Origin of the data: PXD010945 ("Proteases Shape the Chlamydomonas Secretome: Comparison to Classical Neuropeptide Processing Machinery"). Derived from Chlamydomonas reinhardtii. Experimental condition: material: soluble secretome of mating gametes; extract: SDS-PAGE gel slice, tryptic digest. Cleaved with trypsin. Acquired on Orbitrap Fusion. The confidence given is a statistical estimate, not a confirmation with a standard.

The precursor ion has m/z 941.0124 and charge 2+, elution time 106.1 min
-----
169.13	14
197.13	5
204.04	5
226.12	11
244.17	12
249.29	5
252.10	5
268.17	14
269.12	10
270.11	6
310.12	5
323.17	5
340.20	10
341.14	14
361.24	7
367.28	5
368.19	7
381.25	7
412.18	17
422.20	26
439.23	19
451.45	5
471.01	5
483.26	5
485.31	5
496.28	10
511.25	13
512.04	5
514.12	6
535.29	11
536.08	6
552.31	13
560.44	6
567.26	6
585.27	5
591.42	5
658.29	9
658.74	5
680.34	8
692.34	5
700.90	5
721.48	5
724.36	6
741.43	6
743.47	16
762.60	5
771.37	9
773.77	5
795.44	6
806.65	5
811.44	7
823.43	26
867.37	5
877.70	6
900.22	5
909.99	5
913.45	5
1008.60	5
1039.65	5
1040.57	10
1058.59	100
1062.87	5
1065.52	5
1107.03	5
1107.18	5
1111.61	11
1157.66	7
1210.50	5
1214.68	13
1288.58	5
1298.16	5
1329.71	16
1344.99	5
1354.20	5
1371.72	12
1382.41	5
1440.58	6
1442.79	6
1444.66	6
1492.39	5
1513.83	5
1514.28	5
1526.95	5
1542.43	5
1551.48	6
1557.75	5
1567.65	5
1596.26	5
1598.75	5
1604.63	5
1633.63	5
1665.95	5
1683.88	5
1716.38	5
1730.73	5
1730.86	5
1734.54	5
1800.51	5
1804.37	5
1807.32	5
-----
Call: GNPVAIDGVPMSPATILTK - high
Mods: none
Calculated mass: 1880.0077 Da
Bond coverage: 9 of 18
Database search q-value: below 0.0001
Source protein: argininosuccinate synthase (CHLRE_09g416050v5, A8J506)
Location: 265-283
Organism: Chlamydomonas reinhardtii
Observed mass: 1880.010 Da
Order not shown by the fragments: G1-P3, P10-S12, P13-I16, L17-K19
Annotated peaks: 361.24 = y3; 743.47 = y7; 1058.59 = y10; 1157.66 = y11; 1214.68 = y12; 1329.71 = y13; 1442.79 = y14; 1513.83 = y15; 269.12 = b3; 368.19 = b4; 439.23 = b5; 552.31 = b6; 724.36 = b8; 823.43 = b9; 1040.57 = y10-H2O; 252.10 = b3-NH3; 422.20 = b5-NH3; 535.29 = b6-NH3; 340.20 = a4; 795.44 = a9; 268.17 = int PVA; 381.25 = int PVAI; 496.28 = int PVAID; 585.27 = int PMSPAT